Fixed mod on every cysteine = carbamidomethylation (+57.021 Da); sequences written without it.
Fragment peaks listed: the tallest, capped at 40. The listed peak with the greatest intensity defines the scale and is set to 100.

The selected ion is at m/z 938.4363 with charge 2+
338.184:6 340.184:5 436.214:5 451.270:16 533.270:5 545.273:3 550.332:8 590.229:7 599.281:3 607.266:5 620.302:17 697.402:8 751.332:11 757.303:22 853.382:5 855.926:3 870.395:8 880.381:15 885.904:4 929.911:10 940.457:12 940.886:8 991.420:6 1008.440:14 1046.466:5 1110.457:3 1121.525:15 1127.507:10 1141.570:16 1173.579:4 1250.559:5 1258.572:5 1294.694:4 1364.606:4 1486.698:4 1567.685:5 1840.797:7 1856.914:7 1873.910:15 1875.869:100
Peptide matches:
#1 YNSQNQSNN[+0.9840]QFVLYR - 30%
#2 YNSQNQSN[+0.9840]NQFVLYR - 30%
#3 YNSQNQSNNQ[+0.9840]FVLYR - 15%
Ions assigned (top candidate): 1875.869: prec; 1141.570: y9; 451.270: y3; 929.911: prec-NH3^2+; 697.402: y5; 550.332: y4; 590.229: b5-NH3; 338.184: y2

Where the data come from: Species sampled: Homo sapiens. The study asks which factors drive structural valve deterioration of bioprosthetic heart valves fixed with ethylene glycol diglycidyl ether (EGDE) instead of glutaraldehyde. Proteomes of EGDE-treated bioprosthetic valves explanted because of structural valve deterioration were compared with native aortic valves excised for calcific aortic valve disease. Peptides were produced with trypsin as the protease. Spectra from maXis.